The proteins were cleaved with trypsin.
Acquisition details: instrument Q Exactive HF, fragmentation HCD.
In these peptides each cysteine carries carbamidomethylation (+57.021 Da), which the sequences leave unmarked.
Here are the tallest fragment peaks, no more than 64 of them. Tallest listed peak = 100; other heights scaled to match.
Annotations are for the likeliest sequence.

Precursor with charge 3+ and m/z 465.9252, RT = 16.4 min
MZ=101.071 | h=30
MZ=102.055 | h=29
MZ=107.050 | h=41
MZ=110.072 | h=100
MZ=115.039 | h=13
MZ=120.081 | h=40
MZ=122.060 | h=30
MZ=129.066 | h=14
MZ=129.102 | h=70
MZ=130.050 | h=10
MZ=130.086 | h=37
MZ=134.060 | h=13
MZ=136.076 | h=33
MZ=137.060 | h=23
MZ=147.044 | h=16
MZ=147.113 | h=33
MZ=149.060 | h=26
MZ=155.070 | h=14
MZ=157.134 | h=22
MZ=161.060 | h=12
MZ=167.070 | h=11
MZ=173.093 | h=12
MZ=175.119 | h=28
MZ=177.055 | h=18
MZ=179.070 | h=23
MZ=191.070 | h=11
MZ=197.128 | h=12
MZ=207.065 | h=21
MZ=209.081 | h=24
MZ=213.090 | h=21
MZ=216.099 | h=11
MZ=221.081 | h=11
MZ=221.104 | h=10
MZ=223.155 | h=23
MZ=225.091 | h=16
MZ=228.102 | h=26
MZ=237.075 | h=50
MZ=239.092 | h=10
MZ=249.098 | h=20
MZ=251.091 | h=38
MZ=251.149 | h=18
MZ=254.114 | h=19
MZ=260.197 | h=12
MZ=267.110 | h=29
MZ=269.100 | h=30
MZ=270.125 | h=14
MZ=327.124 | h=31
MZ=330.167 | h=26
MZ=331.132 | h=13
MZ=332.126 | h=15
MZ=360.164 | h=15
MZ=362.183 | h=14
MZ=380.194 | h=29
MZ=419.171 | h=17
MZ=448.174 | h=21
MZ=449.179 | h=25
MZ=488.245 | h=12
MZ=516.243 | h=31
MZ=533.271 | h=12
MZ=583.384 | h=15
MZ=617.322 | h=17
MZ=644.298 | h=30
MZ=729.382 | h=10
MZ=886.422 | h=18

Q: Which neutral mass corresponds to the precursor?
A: 1394.754 Da, i.e. (m/z − 1.00728) × 3.

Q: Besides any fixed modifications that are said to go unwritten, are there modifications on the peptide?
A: No modifications to list.

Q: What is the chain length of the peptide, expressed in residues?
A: Its length is 11 residues.

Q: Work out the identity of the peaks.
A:
m/z 147.113: y1+
m/z 260.197: y2+
m/z 516.243: b4+
m/z 644.298: b5+
m/z 886.422: b7+
m/z 129.102: y1-H2O+
m/z 130.086: y1-NH3+
m/z 102.055: a1+
m/z 488.245: a4+
m/z 101.071: immonium Q
m/z 110.072: immonium H

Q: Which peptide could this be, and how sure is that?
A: ERTEQIEHILK
Chance of being right: 99%

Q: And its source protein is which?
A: Acetyl-CoA carboxylase (ACC1, Q00955), residues 1039 to 1049.

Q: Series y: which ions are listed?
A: y1 and y2.

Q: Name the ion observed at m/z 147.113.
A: m/z 147.113 is due to y1+, that is, the last residue (K), charge 1+.

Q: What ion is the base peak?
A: That's immonium H at m/z 110.072, in other words the immonium ion of histidine.